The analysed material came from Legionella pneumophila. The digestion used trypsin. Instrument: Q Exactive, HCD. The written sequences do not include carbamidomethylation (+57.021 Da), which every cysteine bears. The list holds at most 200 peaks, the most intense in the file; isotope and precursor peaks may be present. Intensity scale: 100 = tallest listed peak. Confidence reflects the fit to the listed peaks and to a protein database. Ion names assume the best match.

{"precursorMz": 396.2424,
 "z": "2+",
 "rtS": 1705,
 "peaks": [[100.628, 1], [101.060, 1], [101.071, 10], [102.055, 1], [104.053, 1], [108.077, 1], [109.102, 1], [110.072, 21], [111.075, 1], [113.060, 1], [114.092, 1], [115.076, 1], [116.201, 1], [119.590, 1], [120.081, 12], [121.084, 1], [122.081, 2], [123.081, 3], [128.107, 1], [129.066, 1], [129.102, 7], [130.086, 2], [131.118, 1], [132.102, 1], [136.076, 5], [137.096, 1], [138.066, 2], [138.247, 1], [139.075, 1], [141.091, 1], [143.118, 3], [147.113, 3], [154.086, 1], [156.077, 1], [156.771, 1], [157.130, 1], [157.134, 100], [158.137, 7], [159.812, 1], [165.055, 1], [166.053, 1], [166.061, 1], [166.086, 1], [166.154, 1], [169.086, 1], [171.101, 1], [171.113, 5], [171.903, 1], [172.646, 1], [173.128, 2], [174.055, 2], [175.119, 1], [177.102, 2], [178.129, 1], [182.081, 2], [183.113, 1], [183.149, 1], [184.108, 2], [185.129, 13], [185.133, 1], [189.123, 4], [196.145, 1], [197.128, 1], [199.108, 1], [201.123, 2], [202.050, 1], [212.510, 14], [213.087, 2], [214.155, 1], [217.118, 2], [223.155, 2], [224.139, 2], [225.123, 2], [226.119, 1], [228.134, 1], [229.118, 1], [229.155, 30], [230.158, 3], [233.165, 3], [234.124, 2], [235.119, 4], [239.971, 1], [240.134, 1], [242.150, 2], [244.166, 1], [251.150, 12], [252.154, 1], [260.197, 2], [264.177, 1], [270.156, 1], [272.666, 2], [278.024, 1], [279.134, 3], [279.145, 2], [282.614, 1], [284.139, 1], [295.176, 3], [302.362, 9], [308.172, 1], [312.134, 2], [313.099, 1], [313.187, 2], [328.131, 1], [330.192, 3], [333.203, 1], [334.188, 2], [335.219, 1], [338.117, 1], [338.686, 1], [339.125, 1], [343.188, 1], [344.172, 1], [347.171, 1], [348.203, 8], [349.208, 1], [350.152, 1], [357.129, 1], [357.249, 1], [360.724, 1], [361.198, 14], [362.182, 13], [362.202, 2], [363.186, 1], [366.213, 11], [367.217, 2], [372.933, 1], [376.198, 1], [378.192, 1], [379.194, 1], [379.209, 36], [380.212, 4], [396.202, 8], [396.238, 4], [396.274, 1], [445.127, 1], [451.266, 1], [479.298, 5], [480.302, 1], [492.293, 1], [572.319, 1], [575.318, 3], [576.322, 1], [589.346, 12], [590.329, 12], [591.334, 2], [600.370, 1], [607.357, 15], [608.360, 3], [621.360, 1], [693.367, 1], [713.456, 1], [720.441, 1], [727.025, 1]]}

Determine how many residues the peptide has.
The peptide is 7 residues long.

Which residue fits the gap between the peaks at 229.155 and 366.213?
Between the peaks lies a gap of 137.058, matching histidine (H), for which the residue mass is 137.059.

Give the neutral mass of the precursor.
790.470 Da, from (m/z − 1.00728) × 2.

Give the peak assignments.
Imm-Q at 101.071; Imm-H at 110.072; Imm-H 13C at 111.075; y1-18 at 114.092; y1 at 132.102; a2 at 157.134; a2 13C at 158.137; b2 at 185.129; internal-IQ-28 at 214.155; internal-LH-28 at 223.155; y2 at 229.155; y2 13C at 230.158; internal-HP at 235.119; internal-IQ at 242.150; internal-LH at 251.150; internal-LH 13C at 252.154; b3-18 at 295.176; b3 at 313.187; y3-18 at 348.203; y3-18 13C at 349.208; y6^2+ at 360.724; y3 at 366.213; y3 13C at 367.217; internal-QLH at 379.209; internal-QLH 13C at 380.212; y4 at 479.298; y4 13C at 480.302; internal-IQLH at 492.293; y5-17 at 590.329; y5-17 13C at 591.334; y5 at 607.357; y5 13C at 608.360; y6 at 720.441

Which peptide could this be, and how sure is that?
{"AIQLHPL": "95%"}

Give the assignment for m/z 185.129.
The peak at m/z 185.129 comes from b2, that is, the first 2 residues (AI), charge 1+.

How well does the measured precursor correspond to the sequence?
Calculation gives m/z 396.2423, hence an error of +0.2 ppm.